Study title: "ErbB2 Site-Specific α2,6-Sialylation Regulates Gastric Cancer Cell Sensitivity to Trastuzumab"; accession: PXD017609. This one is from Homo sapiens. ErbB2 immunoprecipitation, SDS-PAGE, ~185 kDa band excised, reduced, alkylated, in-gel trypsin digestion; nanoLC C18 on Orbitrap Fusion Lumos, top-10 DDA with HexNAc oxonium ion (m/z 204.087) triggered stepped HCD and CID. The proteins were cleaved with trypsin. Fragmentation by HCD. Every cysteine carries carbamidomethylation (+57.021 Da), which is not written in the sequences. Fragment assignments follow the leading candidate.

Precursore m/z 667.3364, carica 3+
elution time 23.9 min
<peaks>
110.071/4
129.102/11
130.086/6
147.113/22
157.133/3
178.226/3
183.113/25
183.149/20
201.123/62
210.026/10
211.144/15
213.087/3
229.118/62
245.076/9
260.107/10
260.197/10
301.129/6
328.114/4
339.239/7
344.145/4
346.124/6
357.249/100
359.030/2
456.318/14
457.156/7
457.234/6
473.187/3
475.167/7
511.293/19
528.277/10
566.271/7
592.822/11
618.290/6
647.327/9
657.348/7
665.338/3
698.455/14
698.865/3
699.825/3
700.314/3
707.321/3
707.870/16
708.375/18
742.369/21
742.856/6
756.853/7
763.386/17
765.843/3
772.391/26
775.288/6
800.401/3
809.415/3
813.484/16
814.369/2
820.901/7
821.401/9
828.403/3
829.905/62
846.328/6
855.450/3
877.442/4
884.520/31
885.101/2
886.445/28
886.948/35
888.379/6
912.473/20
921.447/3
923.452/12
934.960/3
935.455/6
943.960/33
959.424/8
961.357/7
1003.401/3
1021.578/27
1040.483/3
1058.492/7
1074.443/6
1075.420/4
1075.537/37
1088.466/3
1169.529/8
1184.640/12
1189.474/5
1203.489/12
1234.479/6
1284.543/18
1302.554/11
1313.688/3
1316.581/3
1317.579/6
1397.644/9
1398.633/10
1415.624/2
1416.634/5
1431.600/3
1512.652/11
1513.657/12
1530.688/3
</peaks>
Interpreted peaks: 147.11 = y(1) +K; 260.20 = y(2) +I; 357.25 = y(3) +P; 456.32 = y(4) +V; 698.46 = y(7) +GGK; 813.48 = y(8) +D; 884.52 = y(9) +A; 1021.58 = y(10) +H; 511.29 = y(10)^2; 1184.64 = y(11) +Y; 592.82 = y(11)^2; 1313.69 = y(12) +E; 657.35 = y(12)^2; 707.87 = y(13)^2 +T; 772.39 = y(14)^2 +E; 829.91 = y(15)^2 +D; 886.45 = y(16)^2 +I; 943.96 = y(17)^2 +D; 229.12 = b(2) +LD; 457.23 = b(4) +ID; 1302.55 = b(11); 129.10 = y(1)-18; 130.09 = y(1)-17; 339.24 = y(3)-18; 698.87 = y(13)-18^2; 763.39 = y(14)-18^2; 820.90 = y(15)-18^2; 877.44 = y(16)-18^2; 934.96 = y(17)-18^2; 935.46 = y(17)-17^2; 1284.54 = b(11)-18; 201.12 = a(2); 183.15 = internal-PI-28; 211.14 = internal-PI; 245.08 = internal-DE; 301.13 = internal-YH; 328.11 = internal-DET-18; 344.15 = internal-DID; 346.12 = internal-DET; 473.19 = internal-DIDE; 475.17 = internal-DETE; 110.07 = immonium H; 708.38 = y(13)^2 M+1; 821.40 = y(15)-18^2 M+1; 886.95 = y(16)^2 M+1
Plausible peptides:
* LDIDETEYHADGGKVPIK: firm
Formula: C88H138N22O31 | Precursor mass error: -1.2 ppm | Cleavages seen: 15 of 17 | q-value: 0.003 | Protein match: Receptor tyrosine-protein kinase erbB-2 (ERBB2, P04626) | Protein positions: 870-887 | Stretches of unproven order: G12-K14